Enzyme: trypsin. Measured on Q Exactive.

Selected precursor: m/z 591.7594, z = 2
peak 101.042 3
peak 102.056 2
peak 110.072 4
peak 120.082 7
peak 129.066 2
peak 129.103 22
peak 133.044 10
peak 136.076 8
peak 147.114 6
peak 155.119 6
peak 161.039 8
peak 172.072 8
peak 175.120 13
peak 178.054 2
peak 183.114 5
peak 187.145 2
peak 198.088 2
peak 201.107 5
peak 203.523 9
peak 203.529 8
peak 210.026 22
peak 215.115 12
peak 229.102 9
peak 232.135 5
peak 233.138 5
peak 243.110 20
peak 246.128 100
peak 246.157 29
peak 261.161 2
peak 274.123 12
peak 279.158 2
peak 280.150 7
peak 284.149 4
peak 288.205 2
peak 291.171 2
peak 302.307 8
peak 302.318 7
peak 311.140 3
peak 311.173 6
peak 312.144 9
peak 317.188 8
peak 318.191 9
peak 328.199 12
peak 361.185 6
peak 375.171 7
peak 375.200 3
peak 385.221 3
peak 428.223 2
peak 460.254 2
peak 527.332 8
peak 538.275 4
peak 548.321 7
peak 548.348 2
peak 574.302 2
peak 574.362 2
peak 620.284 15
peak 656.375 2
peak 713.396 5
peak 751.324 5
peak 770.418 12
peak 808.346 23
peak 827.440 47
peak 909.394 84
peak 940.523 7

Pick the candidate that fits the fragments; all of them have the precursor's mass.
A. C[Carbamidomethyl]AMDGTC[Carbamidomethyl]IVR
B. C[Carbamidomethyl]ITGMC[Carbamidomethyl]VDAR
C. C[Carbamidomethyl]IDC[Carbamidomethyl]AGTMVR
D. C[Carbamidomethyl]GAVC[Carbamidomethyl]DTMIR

It's B: C[Carbamidomethyl]ITGMC[Carbamidomethyl]VDAR.

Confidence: very strong, 99%
Explained peaks: 133.044 (a1), 175.120 (y1), 246.128 (a2), 246.157 (y2), 274.123 (b2), 361.185 (y3), 375.171 (b3), 460.254 (y4), 620.284 (y5), 751.324 (y6), 808.346 (y7), 909.394 (y8)